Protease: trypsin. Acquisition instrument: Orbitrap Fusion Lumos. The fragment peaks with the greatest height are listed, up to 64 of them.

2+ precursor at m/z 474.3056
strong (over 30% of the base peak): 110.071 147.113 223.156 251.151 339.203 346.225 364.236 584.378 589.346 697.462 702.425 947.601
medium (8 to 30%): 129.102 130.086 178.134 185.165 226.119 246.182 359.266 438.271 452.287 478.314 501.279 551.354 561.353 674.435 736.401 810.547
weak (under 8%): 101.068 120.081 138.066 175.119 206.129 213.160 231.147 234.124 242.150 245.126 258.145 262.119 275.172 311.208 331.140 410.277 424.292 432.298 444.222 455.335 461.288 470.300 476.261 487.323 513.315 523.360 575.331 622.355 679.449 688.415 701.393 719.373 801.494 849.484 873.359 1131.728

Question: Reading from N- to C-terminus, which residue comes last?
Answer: The residue is lysine (K).

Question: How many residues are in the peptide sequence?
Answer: Number of residues: 8.

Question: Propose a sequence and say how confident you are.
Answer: HIIPQLVK
Match confidence: 99%

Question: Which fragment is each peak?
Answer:
b5 589.346
a2 223.156
prec 947.601
y5 584.378
b3 364.236
y6 697.462
Imm-H 110.071
b2 251.151
b3-H2O 346.225
int. IPQ 339.203
b6 702.425
y1 147.113
int. PQ 226.119
int. PQLV 438.271
y7 810.547
int. IIPQ 452.287
y1-H2O 129.102
y2 246.182
y1-NH3 130.086
int. LV-CO 185.165
y3 359.266
a5 561.353
a6 674.435
b7 801.494
b4 461.288
int. LV 213.160
y4 487.323
y4-NH3 470.300
b4(2+) 231.147
int. QL 242.150